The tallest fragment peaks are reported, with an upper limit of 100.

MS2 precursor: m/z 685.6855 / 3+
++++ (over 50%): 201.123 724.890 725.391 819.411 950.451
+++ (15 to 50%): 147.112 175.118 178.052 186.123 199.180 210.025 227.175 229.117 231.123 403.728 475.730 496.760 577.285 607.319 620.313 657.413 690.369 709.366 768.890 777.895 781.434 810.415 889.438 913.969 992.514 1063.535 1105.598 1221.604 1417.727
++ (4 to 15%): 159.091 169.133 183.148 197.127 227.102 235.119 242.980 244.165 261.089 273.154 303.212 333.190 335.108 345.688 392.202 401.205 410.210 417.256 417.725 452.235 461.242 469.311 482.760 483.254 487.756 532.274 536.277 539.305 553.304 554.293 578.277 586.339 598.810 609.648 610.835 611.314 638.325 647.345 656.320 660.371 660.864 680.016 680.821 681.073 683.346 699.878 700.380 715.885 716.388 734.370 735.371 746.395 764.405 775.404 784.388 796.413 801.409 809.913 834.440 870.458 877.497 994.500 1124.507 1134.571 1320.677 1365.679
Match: DLSGKHPVSALMEIC[+57.0215]NKR 99%
Modified residues: carbamidomethylation on C15
Chemical formula: C86H147N27O27S2
Calculated monoisotopic mass: 2054.0401 Da
Precursor mass error: -2.6 ppm
Explained intensity: 58%
Bond coverage: 16 of 17
Protein: Protein SON (Son, Q9QX47)
Protein positions: 2384-2401
Neutral mass: 2054.035 Da
Residues the ladder does not order: G4-K5
Annotated peaks:
- 169.13: int. PV-CO
- 175.12: y1
- 186.12: int. GK
- 197.13: int. PV
- 201.12: a2
- 229.12: b2
- 235.12: int. HP
- 261.09: int. ME
- 273.15: int. SGK
- 303.21: y2
- 345.69: y5²⁺
- 401.21: y6-H2O²⁺
- 410.21: y6²⁺
- 417.26: y3
- 417.73: b8²⁺
- 452.24: b9-H2O²⁺
- 461.24: b9²⁺
- 475.73: y7²⁺
- 483.25: b5-H2O
- 487.76: b10-H2O²⁺
- 496.76: b10²⁺
- 532.27: y8²⁺
- 553.30: b11²⁺
- 577.29: y4
- 609.65: y16³⁺
- 620.31: b6-H2O
- 638.33: b6
- 647.35: y17³⁺
- 680.02: prec-NH3³⁺
- 683.35: b13²⁺
- 690.37: y5
- 709.37: y12²⁺
- 735.37: b7
- 768.89: y13-H2O²⁺
- 777.90: y13²⁺
- 801.41: y6-H2O
- 819.41: y6
- 834.44: b8
- 870.46: y15²⁺
- 913.97: y16²⁺
- 950.45: y7
- 992.51: b10
- 1063.54: y8
- 1105.60: b11
- 1134.57: y9
- 1221.60: y10
- 1320.68: y11
- 1365.68: b13
- 1417.73: y12

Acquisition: The sample is from Mus musculus. Sample conditions: strain: E14TG2a embryonic stem cells; material: nuclear extract; genotype: control (no tagged E2F6); treatment: anti-HA immunoprecipitation. Acquisition was done on Q Exactive Plus.